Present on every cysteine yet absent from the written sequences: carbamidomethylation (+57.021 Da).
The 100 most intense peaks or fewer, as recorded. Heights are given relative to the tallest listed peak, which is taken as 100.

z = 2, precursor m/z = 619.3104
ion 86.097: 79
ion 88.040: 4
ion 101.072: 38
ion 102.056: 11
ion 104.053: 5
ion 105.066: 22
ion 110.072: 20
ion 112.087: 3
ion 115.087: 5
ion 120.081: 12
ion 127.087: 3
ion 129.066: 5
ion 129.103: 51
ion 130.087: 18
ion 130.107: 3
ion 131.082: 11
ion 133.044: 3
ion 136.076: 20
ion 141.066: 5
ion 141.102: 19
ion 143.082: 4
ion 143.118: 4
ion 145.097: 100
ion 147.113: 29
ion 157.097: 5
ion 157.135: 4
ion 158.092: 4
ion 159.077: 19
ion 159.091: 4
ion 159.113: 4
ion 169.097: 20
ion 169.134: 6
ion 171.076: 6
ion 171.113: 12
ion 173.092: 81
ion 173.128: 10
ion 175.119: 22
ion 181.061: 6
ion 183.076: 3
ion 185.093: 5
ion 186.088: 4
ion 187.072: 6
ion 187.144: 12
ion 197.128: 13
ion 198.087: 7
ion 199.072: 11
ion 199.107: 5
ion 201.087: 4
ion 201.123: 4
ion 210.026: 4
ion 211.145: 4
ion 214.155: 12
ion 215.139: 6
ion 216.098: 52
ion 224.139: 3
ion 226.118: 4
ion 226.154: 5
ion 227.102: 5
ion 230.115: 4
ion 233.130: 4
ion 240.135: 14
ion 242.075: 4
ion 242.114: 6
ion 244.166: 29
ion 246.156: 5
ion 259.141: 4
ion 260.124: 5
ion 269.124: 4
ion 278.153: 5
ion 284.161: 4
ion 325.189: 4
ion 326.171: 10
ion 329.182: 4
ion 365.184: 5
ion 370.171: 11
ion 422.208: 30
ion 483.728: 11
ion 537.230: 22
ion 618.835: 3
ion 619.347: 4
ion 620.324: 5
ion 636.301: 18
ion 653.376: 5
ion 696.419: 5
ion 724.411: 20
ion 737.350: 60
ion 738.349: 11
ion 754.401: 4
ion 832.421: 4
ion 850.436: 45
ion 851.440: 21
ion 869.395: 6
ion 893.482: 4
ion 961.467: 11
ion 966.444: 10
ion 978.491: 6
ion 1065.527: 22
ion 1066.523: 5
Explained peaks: {"147.11": "y(1)", "278.15": "y(2)", "365.18": "y(3)", "422.21": "y(4)", "537.23": "y(5)", "636.30": "y(6)", "737.35": "y(7)", "850.44": "y(8)", "978.49": "y(9)", "1065.53": "y(10)", "173.09": "b(2)", "260.12": "b(3)", "129.10": "y(1)-H2O", "130.09": "y(1)-NH3", "832.42": "y(8)-H2O", "961.47": "y(9)-NH3", "242.11": "b(3)-H2O", "370.17": "b(4)-H2O", "145.10": "a(2)", "131.08": "int AS-CO", "141.07": "int AS-H2O", "159.08": "int AS", "173.13": "int TV-CO", "187.14": "int LT-CO", "197.13": "int LT-H2O", "198.09": "int SQ-H2O", "201.12": "int TV", "215.14": "int LT", "216.10": "int SQ", "329.18": "int SQL", "86.10": "Imm-L/I", "88.04": "Imm-D", "101.07": "Imm-Q", "104.05": "Imm-M", "130.11": "y(1)-H2O M+1", "738.35": "y(7) M+1", "851.44": "y(8) M+1", "1066.52": "y(10) M+1"}
Best candidate: TASQLTVDGSMK [confident]
Modifications: none | Calculated monoisotopic mass: 1236.6020 Da | Bond coverage: 10 of 11 | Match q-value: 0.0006 | Species: Phaeocystis antarctica | Observed mass: 1236.606 Da | Cleavage: one end was not made by the enzyme

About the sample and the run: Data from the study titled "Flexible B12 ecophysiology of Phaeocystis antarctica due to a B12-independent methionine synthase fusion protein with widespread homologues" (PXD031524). organism=Phaeocystis antarctica. The proteins were cleaved with trypsin. Spectrometer: Q Exactive.